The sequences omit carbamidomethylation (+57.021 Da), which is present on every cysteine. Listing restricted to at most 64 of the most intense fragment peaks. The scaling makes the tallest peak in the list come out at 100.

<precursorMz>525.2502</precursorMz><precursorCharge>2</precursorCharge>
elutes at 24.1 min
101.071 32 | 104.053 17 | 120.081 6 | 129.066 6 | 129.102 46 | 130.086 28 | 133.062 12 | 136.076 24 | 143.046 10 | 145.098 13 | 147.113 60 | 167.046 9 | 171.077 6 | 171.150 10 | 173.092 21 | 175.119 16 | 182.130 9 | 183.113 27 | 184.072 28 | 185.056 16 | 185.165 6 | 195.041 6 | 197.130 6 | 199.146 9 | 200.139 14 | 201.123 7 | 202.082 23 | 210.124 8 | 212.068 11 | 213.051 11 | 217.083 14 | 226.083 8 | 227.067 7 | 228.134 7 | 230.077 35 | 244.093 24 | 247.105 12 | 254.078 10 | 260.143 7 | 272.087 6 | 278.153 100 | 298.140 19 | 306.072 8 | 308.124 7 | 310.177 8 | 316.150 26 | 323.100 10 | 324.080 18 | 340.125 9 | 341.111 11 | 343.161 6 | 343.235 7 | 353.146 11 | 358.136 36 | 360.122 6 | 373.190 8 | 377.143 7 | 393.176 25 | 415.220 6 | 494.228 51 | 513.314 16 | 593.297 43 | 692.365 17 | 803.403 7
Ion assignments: 147.113 = y1+ +K, 278.153 = y2+ +M, 393.176 = y3+ +D, 494.228 = y4+ +T, 593.297 = y5+ +V, 692.365 = y6+ +V, 230.077 = b2+ +ND, 358.136 = b3+ +Q, 129.102 = y1-H2O+, 130.086 = y1-NH3+, 260.143 = y2-H2O+, 803.403 = y7-NH3+, 212.068 = b2-H2O+, 213.051 = b2-NH3+, 340.125 = b3-H2O+, 341.111 = b3-NH3+, 202.082 = a2+, 171.150 = int VV-CO, 183.113 = int VT-H2O, 199.146 = int VV, 200.139 = int QV-CO, 201.123 = int VT, 217.083 = int TD, 228.134 = int QV, 244.093 = int DQ, 298.140 = int VTD-H2O, 316.150 = int VTD, 343.161 = int DQV, 415.220 = int VVTD, 101.071 = imm Q, 104.053 = imm M
Proposed sequence: NDQVVTDMK
Confidence: high
PTMs: none
Monoisotopic mass: 1048.4859 Da
Share of listed intensity explained: 68%
Cleavages seen: 7 of 8
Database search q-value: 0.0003
Neutral mass: 1048.486 Da

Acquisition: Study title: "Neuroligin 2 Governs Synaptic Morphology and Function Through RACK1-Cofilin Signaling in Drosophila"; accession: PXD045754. Sample source (organism): Drosophila melanogaster. Experimental condition: extract: affinity pull-down. For digestion, trypsin was used. Run on Q Exactive, fragmented with HCD.